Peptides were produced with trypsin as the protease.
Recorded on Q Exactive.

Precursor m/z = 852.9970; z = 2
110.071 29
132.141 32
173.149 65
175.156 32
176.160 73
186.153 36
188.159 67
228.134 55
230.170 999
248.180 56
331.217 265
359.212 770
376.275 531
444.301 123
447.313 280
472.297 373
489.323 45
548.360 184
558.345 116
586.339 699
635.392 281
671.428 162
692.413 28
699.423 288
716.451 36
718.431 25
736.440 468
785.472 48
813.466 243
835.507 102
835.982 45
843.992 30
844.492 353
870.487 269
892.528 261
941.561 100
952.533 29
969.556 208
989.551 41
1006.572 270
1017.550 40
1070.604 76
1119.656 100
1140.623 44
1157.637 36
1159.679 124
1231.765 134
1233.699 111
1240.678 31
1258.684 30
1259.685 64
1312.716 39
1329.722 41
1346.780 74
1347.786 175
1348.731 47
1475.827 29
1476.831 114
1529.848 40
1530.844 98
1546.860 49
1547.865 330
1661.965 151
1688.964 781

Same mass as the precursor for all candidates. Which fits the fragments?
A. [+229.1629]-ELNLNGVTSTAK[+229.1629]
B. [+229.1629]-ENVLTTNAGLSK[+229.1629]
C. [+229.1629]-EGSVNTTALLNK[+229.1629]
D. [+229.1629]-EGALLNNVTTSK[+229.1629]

(A)
In terms of matched b and y ions, the counts are 22 for A, 4 for B, 4 for C and 4 for D.

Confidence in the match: 99%
Fragment ions: 230.170 is intact tag, 359.212 is b1, 586.339 is b3, 376.275 is y1, 736.440 is y5, 472.297 is b2, 844.492 is parent-NH3^2, 699.423 is b4, 635.392 is y4, 447.313 is y2, 1006.572 is y8, 870.487 is b6, 331.217 is a1, 892.528 is y7, 813.466 is b5, 969.556 is b7, 548.360 is y3, 671.428 is a4, 444.301 is a2, 558.345 is a3, 1233.699 is y10, 835.507 is y6, 1119.656 is y9, 941.561 is a7, 1070.604 is b8, 1346.780 is y11, 228.134 is int(LN), 785.472 is a5, 989.551 is y8-NH3, 1329.722 is b11, 1157.637 is b9, 1240.678 is b10-H2O, 1258.684 is b10, 843.992 is parent-H2O^2, 952.533 is b7-NH3, 718.431 is y5-H2O